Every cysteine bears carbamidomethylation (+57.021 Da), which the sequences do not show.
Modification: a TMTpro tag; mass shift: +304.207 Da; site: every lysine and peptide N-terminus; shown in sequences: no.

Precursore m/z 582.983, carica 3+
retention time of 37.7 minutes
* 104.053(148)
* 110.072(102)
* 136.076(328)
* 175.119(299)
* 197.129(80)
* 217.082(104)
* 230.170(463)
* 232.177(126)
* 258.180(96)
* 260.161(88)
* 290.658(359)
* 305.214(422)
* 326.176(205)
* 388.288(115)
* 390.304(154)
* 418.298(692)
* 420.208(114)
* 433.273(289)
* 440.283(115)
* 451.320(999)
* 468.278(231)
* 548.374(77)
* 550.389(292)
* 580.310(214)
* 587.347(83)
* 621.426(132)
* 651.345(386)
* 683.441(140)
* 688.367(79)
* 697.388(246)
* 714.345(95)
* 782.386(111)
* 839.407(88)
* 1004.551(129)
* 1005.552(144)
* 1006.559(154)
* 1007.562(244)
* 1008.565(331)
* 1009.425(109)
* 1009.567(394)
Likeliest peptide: QM[Oxidation]AMGATDAVK
Est. probability: 99%
PTMs: oxidation on M2
Formula: C61[13C]14H129N15[15N]4O23S2
Share of listed intensity explained: 35%
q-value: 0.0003
Precursor neutral mass: 1745.927 Da
Peak annotations:
451.32: y1
305.21: whole tag
651.35: b3
550.39: y2
433.27: b1
580.31: b2
104.05: M immonium
621.43: y3
782.39: b4
839.41: b5
587.35: b3-CH4SO

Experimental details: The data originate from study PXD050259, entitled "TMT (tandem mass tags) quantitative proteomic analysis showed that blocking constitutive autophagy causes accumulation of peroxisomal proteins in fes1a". Sample from Arabidopsis thaliana. Recorded for this sample: material: seedlings; medium: MS solid medium. Digest: trypsin. Fragmentation: HCD; instrument: Q Exactive HF.